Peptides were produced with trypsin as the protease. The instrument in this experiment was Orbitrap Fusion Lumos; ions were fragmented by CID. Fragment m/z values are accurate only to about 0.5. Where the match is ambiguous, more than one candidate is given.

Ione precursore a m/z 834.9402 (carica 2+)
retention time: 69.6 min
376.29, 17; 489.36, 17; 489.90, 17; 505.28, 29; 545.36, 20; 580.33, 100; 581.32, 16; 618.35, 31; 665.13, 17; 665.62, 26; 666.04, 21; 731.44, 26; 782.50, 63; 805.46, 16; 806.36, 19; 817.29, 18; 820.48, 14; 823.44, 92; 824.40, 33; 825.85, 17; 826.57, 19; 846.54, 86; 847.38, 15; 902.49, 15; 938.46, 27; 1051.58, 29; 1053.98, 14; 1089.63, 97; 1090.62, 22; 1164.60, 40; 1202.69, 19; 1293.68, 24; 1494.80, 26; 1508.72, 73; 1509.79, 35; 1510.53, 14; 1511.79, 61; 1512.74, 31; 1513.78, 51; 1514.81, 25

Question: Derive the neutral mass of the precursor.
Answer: Neutral mass = 2 × (m/z − 1.00728) = 1667.866 Da.

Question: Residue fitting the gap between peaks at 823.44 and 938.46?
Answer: The step is 115.02; aspartate (D) has residue mass 115.03 and matches it.

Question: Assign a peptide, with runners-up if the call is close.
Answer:
1. [TMTpro]-AEIIDQDLYER | 0.99

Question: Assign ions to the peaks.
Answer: {"y4": 580.33, "y6 +QD": 823.44, "y7 +D": 938.46, "y8 +I": 1051.58, "y9 +I": 1164.60, "y10 +E": 1293.68, "b1 +[TMTpro]-A": 376.29, "b2 +E": 505.28, "b3 +I": 618.35, "b4 +I": 731.44, "b5 +D": 846.54, "b7 +QD": 1089.63, "b8 +L": 1202.69, "b10 +YE": 1494.80, "y6-H2O": 805.46, "y6-NH3": 806.36, "precursor-H2O 2+": 825.85, "y4 13C": 581.32, "y6 13C": 824.40, "b5 13C": 847.38, "b7 13C": 1090.62}

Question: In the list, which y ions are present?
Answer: y4, y6, y7, y8, y9 and y10.

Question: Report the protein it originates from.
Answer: Epiplakin (EPPK1, P58107), residues 575 to 585.

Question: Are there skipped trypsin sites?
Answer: No.